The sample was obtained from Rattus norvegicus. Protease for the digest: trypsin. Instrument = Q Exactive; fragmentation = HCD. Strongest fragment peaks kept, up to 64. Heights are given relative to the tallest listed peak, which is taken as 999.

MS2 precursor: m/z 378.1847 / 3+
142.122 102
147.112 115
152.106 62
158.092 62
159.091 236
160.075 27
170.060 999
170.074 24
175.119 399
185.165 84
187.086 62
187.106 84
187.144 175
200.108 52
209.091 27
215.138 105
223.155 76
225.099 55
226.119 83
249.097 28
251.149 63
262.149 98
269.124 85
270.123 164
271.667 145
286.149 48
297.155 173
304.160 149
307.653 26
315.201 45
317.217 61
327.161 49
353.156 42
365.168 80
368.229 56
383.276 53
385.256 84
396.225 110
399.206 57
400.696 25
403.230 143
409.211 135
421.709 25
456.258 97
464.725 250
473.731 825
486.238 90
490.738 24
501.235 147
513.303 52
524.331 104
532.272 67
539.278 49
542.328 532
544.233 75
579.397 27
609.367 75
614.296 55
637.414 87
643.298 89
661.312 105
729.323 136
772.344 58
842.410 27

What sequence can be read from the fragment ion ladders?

Precursor record: m/z 378.1847 | charge 3+ | neutral mass 1131.532 Da.

y ions, from the C-terminus, starting at water plus a proton (19.018):
y1 175.119: +156.101 = R
y2 304.160: +129.041 = E
y3 403.230: +99.070 = V
y4 532.272: +129.042 = E
y5 661.312: +129.040 = E
Delta mass, final y ion to intact peptide (MH+): 471.23 = a stretch of undetermined residues

These steps get as far as <gap 471.23>EEVER, leaving the gaps open.

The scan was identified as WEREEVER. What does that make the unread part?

- WER: calculated 471.223, observed 471.23
The whole peptide comes to 1131.531 Da, against 1131.532 measured.

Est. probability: 98%
Explained peaks: 473.731 [y7^2], 175.119 [y1], 464.725 [y7-18^2], 159.091 [imm W], 304.160 [y2], 403.230 [y3], 409.211 [y6^2], 661.312 [y5], 643.298 [y5-18], 544.233 [internal EREE], 532.272 [y4], 158.092 [y1-17], 286.149 [y2-18], 400.696 [y6-17^2]